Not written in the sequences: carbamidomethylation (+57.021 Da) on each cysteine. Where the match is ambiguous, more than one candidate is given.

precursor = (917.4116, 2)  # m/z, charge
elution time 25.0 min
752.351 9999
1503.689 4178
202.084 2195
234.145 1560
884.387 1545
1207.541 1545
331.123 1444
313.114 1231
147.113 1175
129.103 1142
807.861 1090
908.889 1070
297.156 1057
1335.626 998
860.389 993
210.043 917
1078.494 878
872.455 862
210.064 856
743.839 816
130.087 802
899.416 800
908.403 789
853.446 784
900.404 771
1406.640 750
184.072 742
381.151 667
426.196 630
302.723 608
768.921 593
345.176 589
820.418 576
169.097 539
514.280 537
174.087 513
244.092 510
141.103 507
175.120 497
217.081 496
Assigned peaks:
* 129.103 = y1-H2O
* 130.087 = y1-NH3
* 141.103 = PA-CO internal
* 147.113 = y1
* 169.097 = PA internal
* 174.087 = a2
* 184.072 = b2-H2O
* 202.084 = b2
* 217.081 = SE internal
* 234.145 = y2
* 297.156 = PAQ internal
* 313.114 = b3-H2O
* 331.123 = b3
* 345.176 = y3-H2O
* 426.196 = EPAQ internal
* 743.839 = y13-NH3^2
* 752.351 = y13^2
* 807.861 = y14-H2O^2
* 820.418 = y7
* 860.389 = y15^2
* 908.403 = precursor-H2O^2
* 908.889 = precursor-NH3^2
* 1078.494 = y9
* 1207.541 = y10
* 1406.640 = y12
* 1503.689 = y13
Peptide: NSEPAQEEETRAEESK
Assignment confidence: 0.99
Formula: C72H116N22O34
Precursor mass error: +3.4 ppm
Bonds covered: 9 of 15
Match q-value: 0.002
Source protein: HABP4_PAI-RBP1 domain-containing protein (C10G8.8, H2KYP5)
Taxon: Caenorhabditis elegans
Observed mass: 1832.809 Da
Residues the ladder does not order: A5-Q6, T10-E14

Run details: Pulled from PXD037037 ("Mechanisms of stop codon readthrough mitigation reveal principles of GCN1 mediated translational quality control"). The study's record names Caenorhabditis elegans and Homo sapiens. Digested with trypsin. Run on Q Exactive HF, fragmented with HCD.